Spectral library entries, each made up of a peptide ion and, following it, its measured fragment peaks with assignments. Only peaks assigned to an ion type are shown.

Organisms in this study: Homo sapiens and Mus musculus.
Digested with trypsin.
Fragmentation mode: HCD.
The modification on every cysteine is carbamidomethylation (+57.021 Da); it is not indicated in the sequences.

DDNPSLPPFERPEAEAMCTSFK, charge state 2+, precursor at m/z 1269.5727
948.936;100 (b17^2) | 1896.875;58 (b17) | 511.178;56 (b5-H2O) | 345.104;42 (b3) |
642.283;39 (b6) | 624.263;35 (b6-H2O) | 1154.549;32 (y20^2) | 381.213;30 (y3) |
1097.521;30 (y19^2) | 529.190;29 (b5) | 294.181;27 (y2) | 482.264;21 (y4) |
625.255;20 (b6-NH3) | 512.169;19 (b5-NH3) | 844.371;15 (y7) | 147.113;15 (y1) |
773.331;13 (y6) | 940.427;13 (b17-NH3^2) | 442.158;13 (b4) | 280.166;11 (int PSL-H2O) |
129.102;11 (y1-H2O) | 1260.568;10 (p-H2O^2) | 1799.799;10 (y15) | 281.125;9 (int NPS-H2O) |
1212.048;9 (y21^2) | 471.222;8 (int PPFE) | 231.061;8 (b2) | 939.930;8 (b17-H2O^2) |
167.081;7 (int PS-H2O) | 1005.485;7 (y17^2) | 1044.446;7 (y9) | 1146.030;7 (y20-NH3^2) |
1426.647;7 (y12) | 130.087;7 (y1-NH3) | 298.177;6 (int PSL) | 614.280;6 (a6) |
212.103;5 (int NP) | 425.130;5 (b4-NH3) | 1878.838;5 (b17-H2O) | 1694.754;5 (b15) |
1494.676;5 (b13) | 185.093;5 (int PS) | 120.081;5 (Imm-F) | 1765.793;4 (b16) |
317.109;4 (a3) | 973.405;4 (y8) | 501.192;4 (a5) | 276.169;4 (y2-H2O) |
1089.003;4 (y19-NH3^2) | 627.325;3 (int PPFER) | 157.098;3 (int PS-CO) | 1088.521;3 (y19-H2O^2) |
1048.978;3 (y18^2) | 230.077;3 (int DN) | 299.133;3 (int NPS) | 342.182;3 (int PPF)
Estimated probability: 99%

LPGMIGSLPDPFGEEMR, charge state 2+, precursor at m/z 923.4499
865.388;100 (y7) | 120.081;63 (Imm-F) | 1077.468;61 (y9) | 183.149;58 (a2) |
211.144;43 (b2) | 399.206;41 (b4) | 371.212;37 (a4) | 1334.615;36 (y12) |
286.120;27 (int PGM) | 175.119;23 (y1) | 268.166;22 (b3) | 638.330;15 (b7-H2O) |
484.295;15 (a5) | 656.342;12 (b7) | 512.288;11 (b5) | 1447.674;11 (y13) |
456.228;9 (int PGMIG) | 306.158;9 (y2) | 104.053;8 (Imm-M) | 866.909;8 (y16^2) |
1635.761;7 (y15) | 1190.535;7 (y10) | 741.429;7 (a8) | 751.421;7 (b8-H2O) |
1277.578;7 (y11) | 769.418;6 (b8) | 102.056;6 (Imm-E) | 158.093;5 (y1-NH3)
Estimated probability: 99%